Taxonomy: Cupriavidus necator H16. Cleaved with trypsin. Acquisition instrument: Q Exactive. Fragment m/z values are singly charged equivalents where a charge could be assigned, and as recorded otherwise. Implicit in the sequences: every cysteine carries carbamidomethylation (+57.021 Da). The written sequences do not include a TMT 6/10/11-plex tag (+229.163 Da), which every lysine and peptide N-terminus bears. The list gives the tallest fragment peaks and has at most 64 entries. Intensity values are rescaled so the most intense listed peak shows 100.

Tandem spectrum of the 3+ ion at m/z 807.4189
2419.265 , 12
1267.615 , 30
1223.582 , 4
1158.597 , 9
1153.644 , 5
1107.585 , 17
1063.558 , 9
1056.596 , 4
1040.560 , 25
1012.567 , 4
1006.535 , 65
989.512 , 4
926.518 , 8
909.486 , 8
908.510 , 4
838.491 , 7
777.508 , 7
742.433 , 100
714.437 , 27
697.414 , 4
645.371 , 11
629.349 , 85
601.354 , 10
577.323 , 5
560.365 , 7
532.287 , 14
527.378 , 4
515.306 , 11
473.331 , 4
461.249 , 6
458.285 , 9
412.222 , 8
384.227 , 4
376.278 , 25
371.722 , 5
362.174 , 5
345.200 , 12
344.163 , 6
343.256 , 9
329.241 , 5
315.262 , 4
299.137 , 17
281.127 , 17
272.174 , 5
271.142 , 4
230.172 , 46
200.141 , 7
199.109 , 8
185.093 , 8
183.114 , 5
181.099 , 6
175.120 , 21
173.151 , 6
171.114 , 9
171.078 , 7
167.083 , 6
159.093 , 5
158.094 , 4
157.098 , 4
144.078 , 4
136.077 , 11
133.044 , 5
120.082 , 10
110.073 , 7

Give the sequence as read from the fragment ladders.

The 3+ precursor ion, m/z 807.4189, has neutral mass 2419.235 Da.

For the y series, read from the C-terminus and start from water plus a proton (19.018):
y1 175.120: +156.102 = R
y 461.249: +286.129 = a gap, left open
y 532.287: +71.038 = A
y 645.371: +113.084 = L/I
y 909.486: +264.115 = a gap, perhaps T + Y
y 1006.535: +97.049 = P
y 1107.585: +101.050 = T
y 1267.615: +160.030 = C(+57.02)
Whole peptide (MH+) minus the last y ion: 1152.63 = a gap, left open

b ladder from the N-terminus, baseline proton = 1.007:
b1 345.200: +344.193 = D with the terminal +229.16
b2 458.285: +113.085 = L/I
b3 515.306: +57.021 = G
b4 629.349: +114.043 = N
b5 742.433: +113.084 = L/I
b7 926.518: +184.085 = a gap, perhaps P + S
b8 1040.560: +114.042 = N
b9 1153.644: +113.084 = L/I

These steps get as far as DLGNL<gap 184.085>NLCTP<gap 264.115>LA<gap 286.129>R, leaving the gaps open. I and L are not distinguished.

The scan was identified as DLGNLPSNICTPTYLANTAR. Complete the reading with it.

184.085 = PS (calculated 184.085)
264.115 = TY (calculated 264.111)
286.129 = NTA (calculated 286.128)
Calculated mass 2419.237 Da; observed 2419.235 Da.

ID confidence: high
Identified fragments: 133.044: immonium C(cam), 136.077: immonium Y, 157.098: PS-CO internal, 158.094: y1-NH3, 167.083: PS-H2O internal, 171.114: LG internal, 175.120: y1, 181.099: TP-H2O internal, 185.093: PS internal, 199.109: TP internal, 230.172: tag ion, 281.127: PSN-H2O internal, 299.137: PSN internal, 344.163: PTY-H2O internal, 345.200: b1, 362.174: PTY internal, 412.222: NLPS internal, 458.285: b2, 461.249: y4, 515.306: b3, 532.287: y5, 601.354: a4, 629.349: b4, 645.371: y6, 714.437: a5, 742.433: b5, 908.510: b7-H2O, 909.486: y8, 926.518: b7, 989.512: y9-NH3, 1006.535: y9, 1012.567: a8, 1040.560: b8, 1107.585: y10, 1153.644: b9, 1267.615: y11